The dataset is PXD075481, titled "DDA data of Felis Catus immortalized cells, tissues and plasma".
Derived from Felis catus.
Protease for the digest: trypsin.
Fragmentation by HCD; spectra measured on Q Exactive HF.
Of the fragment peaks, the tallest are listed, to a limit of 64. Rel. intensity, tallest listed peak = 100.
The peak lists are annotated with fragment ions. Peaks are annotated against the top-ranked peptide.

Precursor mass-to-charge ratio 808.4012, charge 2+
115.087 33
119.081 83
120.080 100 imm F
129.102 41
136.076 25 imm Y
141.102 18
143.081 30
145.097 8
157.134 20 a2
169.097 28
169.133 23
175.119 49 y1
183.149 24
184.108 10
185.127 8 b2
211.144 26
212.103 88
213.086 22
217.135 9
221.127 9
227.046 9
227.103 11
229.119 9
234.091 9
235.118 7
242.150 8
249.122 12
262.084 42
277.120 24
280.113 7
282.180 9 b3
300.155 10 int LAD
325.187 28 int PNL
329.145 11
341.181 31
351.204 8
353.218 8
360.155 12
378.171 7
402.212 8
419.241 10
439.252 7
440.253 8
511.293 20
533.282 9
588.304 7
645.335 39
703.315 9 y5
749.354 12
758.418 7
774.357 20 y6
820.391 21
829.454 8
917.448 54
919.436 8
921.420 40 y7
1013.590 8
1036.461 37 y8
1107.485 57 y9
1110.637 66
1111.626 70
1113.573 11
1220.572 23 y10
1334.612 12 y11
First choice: IAPNLADFAFSMYR
P(correct): 99%
Not ruled out: none
Chemical formula: C75H110N18O20S
Calculated mass: 1614.7864 Da
Mass error: +0.9 ppm
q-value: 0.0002
Protein match: Serpin domain-containing protein (SERPINA4, A0ABI7Y024)
Location: 117-130
Neutral mass: 1614.788 Da